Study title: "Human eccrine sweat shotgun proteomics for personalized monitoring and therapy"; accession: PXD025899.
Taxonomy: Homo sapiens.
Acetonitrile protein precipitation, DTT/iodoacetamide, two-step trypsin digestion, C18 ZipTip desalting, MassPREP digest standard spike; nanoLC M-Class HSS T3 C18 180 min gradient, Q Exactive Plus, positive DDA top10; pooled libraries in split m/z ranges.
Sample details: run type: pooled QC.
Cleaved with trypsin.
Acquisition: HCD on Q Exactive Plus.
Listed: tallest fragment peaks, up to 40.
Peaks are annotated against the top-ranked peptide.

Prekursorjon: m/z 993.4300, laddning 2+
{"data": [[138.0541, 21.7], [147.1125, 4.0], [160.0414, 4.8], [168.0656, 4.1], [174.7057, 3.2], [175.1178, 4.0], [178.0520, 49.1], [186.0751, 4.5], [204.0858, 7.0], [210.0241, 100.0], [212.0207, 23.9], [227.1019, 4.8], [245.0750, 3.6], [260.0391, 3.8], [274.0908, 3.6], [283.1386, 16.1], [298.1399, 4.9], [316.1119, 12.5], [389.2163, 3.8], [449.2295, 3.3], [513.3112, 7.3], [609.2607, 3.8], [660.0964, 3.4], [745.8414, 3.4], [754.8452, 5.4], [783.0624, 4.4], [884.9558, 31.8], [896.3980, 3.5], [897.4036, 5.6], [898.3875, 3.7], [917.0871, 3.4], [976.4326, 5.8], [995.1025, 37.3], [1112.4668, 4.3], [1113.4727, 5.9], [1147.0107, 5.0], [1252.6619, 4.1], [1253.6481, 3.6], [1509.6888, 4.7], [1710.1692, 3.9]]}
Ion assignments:
y1+ 147.1125
b2+ 245.0750
b3+ 316.1119
y5+ 449.2295
y6+ 609.2607
y15-NH3++ 745.8414
y9+ 896.3980
y11+ 1112.4668
y11+ M+1 1113.4727
Proposed sequence: EDAYPGQITDGMVC[Carbamidomethyl]AGSSK - more likely than not